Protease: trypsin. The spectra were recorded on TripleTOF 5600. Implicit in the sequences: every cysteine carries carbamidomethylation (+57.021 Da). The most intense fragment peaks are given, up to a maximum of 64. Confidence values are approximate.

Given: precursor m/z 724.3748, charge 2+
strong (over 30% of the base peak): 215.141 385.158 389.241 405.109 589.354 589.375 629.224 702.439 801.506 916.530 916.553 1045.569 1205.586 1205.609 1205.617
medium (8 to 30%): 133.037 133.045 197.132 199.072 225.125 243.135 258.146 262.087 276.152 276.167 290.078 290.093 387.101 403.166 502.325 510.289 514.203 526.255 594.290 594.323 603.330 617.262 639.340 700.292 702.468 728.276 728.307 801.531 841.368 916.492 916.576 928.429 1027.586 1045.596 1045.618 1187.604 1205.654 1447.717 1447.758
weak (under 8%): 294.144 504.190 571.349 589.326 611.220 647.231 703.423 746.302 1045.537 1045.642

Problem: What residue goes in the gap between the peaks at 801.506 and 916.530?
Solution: The gap is 115.024, which matches aspartate (D), residue mass 115.027.

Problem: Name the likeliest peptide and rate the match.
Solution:
- EICEDVLSLLEK (prob. 99%)

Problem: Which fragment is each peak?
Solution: 215.141 [a2], 225.125 [b2-18], 243.135 [b2], 258.146 [y2-18], 262.087 [int. CE-28], 276.152 [y2], 290.078 [int. CE], 385.158 [b3-18], 389.241 [y3], 403.166 [b3], 405.109 [int. CED], 502.325 [y4], 514.203 [b4-18], 571.349 [y5-18], 589.354 [y5], 629.224 [b5-18], 647.231 [b5], 702.439 [y6], 746.302 [b6], 801.506 [y7], 841.368 [b7-18], 916.530 [y8], 1027.586 [y9-18], 1045.569 [y9], 1187.604 [y10-18], 1205.609 [y10]

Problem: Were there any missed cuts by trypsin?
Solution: It has none.